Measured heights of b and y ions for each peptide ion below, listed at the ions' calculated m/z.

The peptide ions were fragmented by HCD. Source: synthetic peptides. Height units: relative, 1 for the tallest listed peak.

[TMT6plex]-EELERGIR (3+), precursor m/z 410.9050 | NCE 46
175.119 | 0.71 [y1]
251.166 | 0.08 [y4^2+]
288.203 | 0.08 [y2]
315.688 | 0.02 [y5^2+]
345.224 | 0.46 [y3]
359.213 | 1.00 [b1]
372.230 | 0.07 [y6^2+]
436.751 | 0.05 [y7^2+]
443.745 | 0.04 [b5^2+]
472.256 | 0.01 [b6^2+]
488.255 | 0.98 [b2]
601.339 | 0.12 [b3]
730.382 | 0.07 [b4]

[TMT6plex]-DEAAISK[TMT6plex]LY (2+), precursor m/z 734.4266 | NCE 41
182.081 | 0.02 [y1]
345.197 | 0.36 [b1]
474.240 | 0.46 [b2]
545.277 | 0.62 [b3]
587.348 | 0.21 [b7^2+]
616.314 | 1.00 [b4]
643.890 | 0.07 [b8^2+]
652.423 | 0.12 [y3]
729.398 | 0.49 [b5]
739.455 | 0.31 [y4]
816.430 | 0.23 [b6]
852.539 | 0.14 [y5]
923.576 | 0.12 [y6]
994.613 | 0.10 [y7]
1123.656 | 0.09 [y8]

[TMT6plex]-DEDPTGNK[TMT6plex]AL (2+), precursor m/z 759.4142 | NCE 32
345.197 | 0.17 [b1]
474.240 | 0.12 [b2]
560.397 | 0.05 [y3]
589.267 | 1.00 [b3]
658.348 | 0.13 [b8^2+]
693.867 | 0.22 [b9^2+]
731.461 | 0.06 [y5]
929.562 | 0.95 [y7]
958.432 | 0.06 [b7]
1044.589 | 0.09 [y8]
1173.631 | 0.13 [y9]

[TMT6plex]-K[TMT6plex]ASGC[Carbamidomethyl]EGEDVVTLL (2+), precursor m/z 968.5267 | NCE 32
245.186 | 0.03 [y2]
574.810 | 0.02 [b7^2+]
587.428 | 0.03 [b1]
639.332 | 0.07 [b8^2+]
658.465 | 0.01 [b2]
696.845 | 1.00 [b9^2+]
746.379 | 0.37 [b10^2+]
795.914 | 0.15 [b11^2+]
846.437 | 0.06 [b12^2+]
1392.683 | 0.03 [b9]
1491.751 | 0.01 [b10]